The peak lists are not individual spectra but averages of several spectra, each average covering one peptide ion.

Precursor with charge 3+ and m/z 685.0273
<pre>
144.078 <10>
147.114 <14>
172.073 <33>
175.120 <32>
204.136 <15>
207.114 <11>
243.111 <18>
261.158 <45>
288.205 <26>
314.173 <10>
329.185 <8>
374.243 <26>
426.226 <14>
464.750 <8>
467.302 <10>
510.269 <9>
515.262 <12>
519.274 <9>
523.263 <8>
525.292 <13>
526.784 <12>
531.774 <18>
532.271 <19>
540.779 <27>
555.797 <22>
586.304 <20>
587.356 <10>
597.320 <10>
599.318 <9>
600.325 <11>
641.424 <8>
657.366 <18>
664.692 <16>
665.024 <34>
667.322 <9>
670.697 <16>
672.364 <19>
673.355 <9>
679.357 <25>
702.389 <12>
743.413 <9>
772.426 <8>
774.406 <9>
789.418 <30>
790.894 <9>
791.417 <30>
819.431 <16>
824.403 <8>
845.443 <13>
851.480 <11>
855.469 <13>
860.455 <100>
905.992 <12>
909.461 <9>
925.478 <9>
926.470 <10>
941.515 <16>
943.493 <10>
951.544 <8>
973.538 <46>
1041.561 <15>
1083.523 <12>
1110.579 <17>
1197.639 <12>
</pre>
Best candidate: (+43.01)-QATKGEVVSHIASDNVLGGK
Conf.: very strong, 99%
Other candidates: -
Formula: C86H145N27O31
Intensity explained: 56%
Order not shown by the fragments: G5-V8
Assignments: 144.078 is a1; 147.114 is y1; 172.073 is b1; 204.136 is y2; 243.111 is b2; 261.158 is y3; 374.243 is y4; 531.774 is b10-H2O++; 532.271 is b10-NH3++; 540.779 is b10++; 555.797 is y11++; 587.356 is y6; 597.320 is b11++; 599.318 is y12++; 679.357 is precursor-NH3+++; 702.389 is y7; 789.418 is y8; 790.894 is b15++; 791.417 is y16++; 855.469 is y17++; 860.455 is y9; 905.992 is y18++; 925.478 is b18++; 926.470 is b9-NH3; 941.515 is y19++; 943.493 is b9; 973.538 is y10; 1197.639 is y12

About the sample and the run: Organism of origin: Escherichia coli. Fragmentation method: HCD.